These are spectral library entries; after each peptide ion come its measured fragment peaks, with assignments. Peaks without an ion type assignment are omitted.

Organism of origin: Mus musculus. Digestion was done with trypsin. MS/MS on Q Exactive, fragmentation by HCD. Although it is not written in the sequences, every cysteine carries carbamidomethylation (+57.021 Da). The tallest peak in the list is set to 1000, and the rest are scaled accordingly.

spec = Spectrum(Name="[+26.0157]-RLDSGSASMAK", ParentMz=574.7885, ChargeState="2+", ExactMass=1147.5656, ions={129.1019: (1000, "y1-H2O"), 201.1227: (915, "y2-NH3"), 147.1122: (789, "y1"), 86.0966: (751, "immonium L/I"), 84.0810: (674, "immonium K-NH3"), 800.3870: (638, "b8"), 104.0528: (614, "immonium M"), 130.0859: (583, "y1-NH3"), 931.4278: (466, "b9"), 218.1491: (415, "y2"), 903.4359: (393, "a9"), 974.4727: (360, "a10"), 391.6923: (249, "b8-H2O^2"), 1002.4660: (244, "b10"), 782.3776: (237, "b8-H2O"), 713.3540: (213, "b7"), 411.2336: (197, "b3"), 229.1178: (162, "internal-LD"), 436.2222: (137, "y4"), 772.3916: (133, "a8"), 349.1883: (110, "y3"), 738.3429: (100, "y8"), 566.2805: (90, "p-NH3^2"), 685.3649: (84, "a7"), 183.1218: (83, "b1"), 427.1837: (76, "y9^2"), 565.7875: (71, "p-H2O^2")})
Certainty: fairly confident

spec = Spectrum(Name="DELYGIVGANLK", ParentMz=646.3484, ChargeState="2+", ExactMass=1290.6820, ions={245.0760: (1000, "b2"), 136.0751: (593, "immonium Y"), 771.4700: (466, "y8"), 217.0811: (365, "a2"), 129.1019: (337, "y1-H2O"), 502.2975: (327, "y5"), 934.5317: (296, "y9"), 601.3629: (278, "y6"), 147.1122: (229, "y1"), 358.1580: (205, "b3"), 130.0860: (185, "y1-NH3"), 102.0549: (130, "immonium E"), 374.2380: (111, "y3"), 101.0710: (107, "internal-GA-CO"), 129.0656: (79, "internal-GA"), 215.1380: (74, "internal-EL-CO"), 243.1330: (62, "internal-EL"), 341.2162: (59, "internal-IVGA"), 243.1085: (56, "internal-GAN"), 1047.6204: (53, "y10"), 334.1744: (52, "internal-LYG"), 185.1642: (52, "internal-IV-CO"), 213.1584: (52, "internal-IV"), 228.1338: (51, "internal-NL"), 200.1387: (49, "internal-NL-CO"), 260.1965: (49, "y2")})
Certainty: confident